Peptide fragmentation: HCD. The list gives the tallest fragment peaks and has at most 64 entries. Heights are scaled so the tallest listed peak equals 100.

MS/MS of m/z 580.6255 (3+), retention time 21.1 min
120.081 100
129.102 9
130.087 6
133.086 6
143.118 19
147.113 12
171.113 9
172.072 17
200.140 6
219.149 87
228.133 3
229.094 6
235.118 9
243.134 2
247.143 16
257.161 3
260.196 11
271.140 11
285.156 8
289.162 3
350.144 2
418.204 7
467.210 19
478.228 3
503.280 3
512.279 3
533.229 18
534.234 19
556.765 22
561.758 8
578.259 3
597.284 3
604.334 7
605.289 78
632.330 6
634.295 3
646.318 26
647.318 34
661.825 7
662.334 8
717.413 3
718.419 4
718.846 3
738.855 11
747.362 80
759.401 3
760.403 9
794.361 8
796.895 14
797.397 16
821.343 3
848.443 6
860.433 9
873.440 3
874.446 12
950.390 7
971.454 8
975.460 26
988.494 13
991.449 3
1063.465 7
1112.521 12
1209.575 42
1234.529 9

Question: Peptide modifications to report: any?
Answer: None.

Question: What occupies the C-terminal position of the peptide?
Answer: Lysine (K)

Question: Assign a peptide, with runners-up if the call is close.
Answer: {"FVGNLPHDIDENELK": 0.99}

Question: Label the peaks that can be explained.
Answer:
imm F: 120.081
a2: 219.149
y10^2+: 605.289
y10: 1209.575
y8: 975.460
y9^2+: 556.765
internal GN: 172.072
y14^2+ isotope: 797.397
b2: 247.143
y14^2+: 796.895
y9: 1112.521
y1: 147.113
y13-NH3^2+: 738.855
internal VGN: 271.140
y2: 260.196
y7: 860.433
y1-H2O: 129.102
internal PH: 235.118
internal GNL: 285.156
y11^2+: 661.825
b4: 418.204
y5: 632.330
internal NL-CO: 200.140
y1-NH3: 130.087
y4: 503.280
internal PHDID: 578.259
internal NL: 228.133
y12^2+: 718.846
internal PHD: 350.144
internal EL: 243.134